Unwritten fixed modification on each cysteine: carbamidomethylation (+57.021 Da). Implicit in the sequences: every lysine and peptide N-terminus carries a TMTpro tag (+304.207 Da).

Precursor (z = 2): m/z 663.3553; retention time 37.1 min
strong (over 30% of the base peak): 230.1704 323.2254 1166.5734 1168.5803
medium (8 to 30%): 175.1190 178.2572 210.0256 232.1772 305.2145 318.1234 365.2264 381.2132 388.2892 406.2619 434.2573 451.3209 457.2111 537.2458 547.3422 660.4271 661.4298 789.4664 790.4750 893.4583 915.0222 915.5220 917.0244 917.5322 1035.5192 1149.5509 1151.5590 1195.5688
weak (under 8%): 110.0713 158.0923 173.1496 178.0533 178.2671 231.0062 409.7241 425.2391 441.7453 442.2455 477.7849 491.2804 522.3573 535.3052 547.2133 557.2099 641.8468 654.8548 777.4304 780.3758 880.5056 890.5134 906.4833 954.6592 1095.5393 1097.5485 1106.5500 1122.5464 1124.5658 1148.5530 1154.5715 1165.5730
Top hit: ELLETTCR, 90%
Modifications: only the fixed ones | Chemical formula: C49[13C]7H97N13[15N]2O19S | Theoretical neutral mass: 1324.6981 Da | Mass error: -1.6 ppm | Matched intensity: 16% | Backbone bonds with an ion: 6 of 7 | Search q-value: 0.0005 | Source protein: Acetyl-coenzyme A synthetase 2-like, mitochondrial (Acss1, Q99NB1) | Position in protein: 138-145 | Species: Mus musculus | Neutral mass: 1324.696 Da
Matched peaks:
y1-NH3 158.0923
y1 175.1190
whole tag 305.2145
y2-NH3 318.1234
a1 406.2619
b1 434.2573
y4 537.2458
b2 547.3422
b3 660.4271
b4 789.4664
b5 890.5134
Apparently also in the isolation window: TEELEEAKK (3+), giving y1 451.3209, b2 535.3052, b4 777.4304, y3 954.6592, b6 1035.5192, b7 1106.5500

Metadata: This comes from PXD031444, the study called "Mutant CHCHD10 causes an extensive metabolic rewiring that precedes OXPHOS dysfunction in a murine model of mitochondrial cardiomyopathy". Organism of origin: Mus musculus. Conditions of this sample: material: heart. Protease: trypsin. Measured on Orbitrap Fusion Lumos (HCD).